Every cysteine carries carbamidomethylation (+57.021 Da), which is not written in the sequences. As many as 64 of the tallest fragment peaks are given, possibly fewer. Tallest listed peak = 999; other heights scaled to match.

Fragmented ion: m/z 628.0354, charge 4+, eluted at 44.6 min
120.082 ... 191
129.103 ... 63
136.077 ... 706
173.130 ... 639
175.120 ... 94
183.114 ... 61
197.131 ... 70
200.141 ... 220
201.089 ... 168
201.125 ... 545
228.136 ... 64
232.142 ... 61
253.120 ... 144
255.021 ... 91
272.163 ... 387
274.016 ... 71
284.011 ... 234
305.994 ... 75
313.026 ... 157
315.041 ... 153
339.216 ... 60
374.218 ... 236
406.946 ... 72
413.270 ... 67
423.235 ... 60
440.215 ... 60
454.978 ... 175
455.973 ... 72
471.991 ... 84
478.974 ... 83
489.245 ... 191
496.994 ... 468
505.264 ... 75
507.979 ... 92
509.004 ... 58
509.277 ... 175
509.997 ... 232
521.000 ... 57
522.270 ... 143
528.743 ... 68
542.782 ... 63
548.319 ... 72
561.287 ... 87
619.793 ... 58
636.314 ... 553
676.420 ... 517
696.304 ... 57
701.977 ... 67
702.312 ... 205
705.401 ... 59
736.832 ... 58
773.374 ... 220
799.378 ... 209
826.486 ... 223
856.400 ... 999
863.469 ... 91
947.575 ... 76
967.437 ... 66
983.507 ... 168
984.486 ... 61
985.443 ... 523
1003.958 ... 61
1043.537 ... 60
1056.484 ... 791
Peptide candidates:
- [Carbamyl]-FPNPYADYNKSLAEGYFDAAGR (90%)
Elemental formula: C114H157N29O36
Precursor mass error: -8.8 ppm
Intensity explained: 43%
Backbone bonds with an ion: 9 of 21
Taxon: Homo sapiens
Order taken from the database: F1-L12
Fragment ions: 120.082 -> F immonium; 136.077 -> Y immonium; 175.120 -> y1; 232.142 -> y2; 272.163 -> internal SLA; 374.218 -> y4; 489.245 -> y5; 528.743 -> y10++; 619.793 -> y12-H2O++; 636.314 -> y6; 799.378 -> y7; 856.400 -> y8; 967.437 -> y9-H2O; 985.443 -> y9; 1056.484 -> y10

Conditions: organism=Homo sapiens. Fragmentation mode: HCD.